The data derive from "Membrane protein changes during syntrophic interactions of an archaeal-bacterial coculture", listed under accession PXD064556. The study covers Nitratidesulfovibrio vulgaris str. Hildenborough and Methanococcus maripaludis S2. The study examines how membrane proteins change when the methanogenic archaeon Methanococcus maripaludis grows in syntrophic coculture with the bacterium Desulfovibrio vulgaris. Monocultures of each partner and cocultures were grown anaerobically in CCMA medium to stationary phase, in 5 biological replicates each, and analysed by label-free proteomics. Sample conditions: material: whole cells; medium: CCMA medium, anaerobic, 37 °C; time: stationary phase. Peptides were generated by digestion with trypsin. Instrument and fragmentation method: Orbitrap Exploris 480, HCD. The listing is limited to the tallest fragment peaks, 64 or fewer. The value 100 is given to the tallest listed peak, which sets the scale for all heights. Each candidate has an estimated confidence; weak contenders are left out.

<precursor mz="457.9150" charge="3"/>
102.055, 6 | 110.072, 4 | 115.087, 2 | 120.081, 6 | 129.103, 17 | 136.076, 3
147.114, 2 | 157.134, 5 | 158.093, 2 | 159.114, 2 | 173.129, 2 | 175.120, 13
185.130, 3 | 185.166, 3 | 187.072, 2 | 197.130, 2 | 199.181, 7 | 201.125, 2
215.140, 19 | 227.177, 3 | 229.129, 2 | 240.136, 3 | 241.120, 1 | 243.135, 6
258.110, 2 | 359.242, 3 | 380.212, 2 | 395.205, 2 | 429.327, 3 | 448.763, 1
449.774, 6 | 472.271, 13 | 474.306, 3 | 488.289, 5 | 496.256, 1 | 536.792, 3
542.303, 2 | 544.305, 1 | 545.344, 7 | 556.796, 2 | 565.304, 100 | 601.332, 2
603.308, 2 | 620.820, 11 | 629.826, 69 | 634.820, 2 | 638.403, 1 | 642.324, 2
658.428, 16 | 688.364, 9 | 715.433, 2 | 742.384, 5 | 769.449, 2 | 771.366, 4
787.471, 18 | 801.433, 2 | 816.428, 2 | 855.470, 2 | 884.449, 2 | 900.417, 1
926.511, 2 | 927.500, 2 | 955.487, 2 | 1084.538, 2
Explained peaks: y1 +R at 175.120 | y3 +LA at 359.242 | y4 +E at 488.289 | y5 +D at 603.308 | y6^2+ +R at 380.212 | y8^2+ +AI at 472.271 | y9^2+ +E at 536.792 | y10^2+ +G at 565.304 | y11^2+ +E at 629.826 | b2 +LE at 243.135 | b8 at 884.449 | y1-NH3 at 158.093 | y2-NH3 at 229.129 | y6-NH3 at 742.384 | y7-NH3 at 855.470 | y8-NH3 at 926.511 | y10-NH3^2+ at 556.796 | y11-H2O^2+ at 620.820 | a2 at 215.140 | AI-CO internal at 157.134 | AI internal at 185.130 | EG internal at 187.072 | GEA internal at 258.110 | Imm-E at 102.055
Interpretation: LEGEAIRDELAR
ID confidence: 0.99
Modifications: none
Precursor mass error: +5.7 ppm
Explained intensity: 65%
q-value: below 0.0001
Source protein: DNA repair protein RecN (recN, Q728Y9)
Protein positions: 504-515
Neutral mass: 1370.723 Da
Stretches of unproven order: A5-I6, L10-A11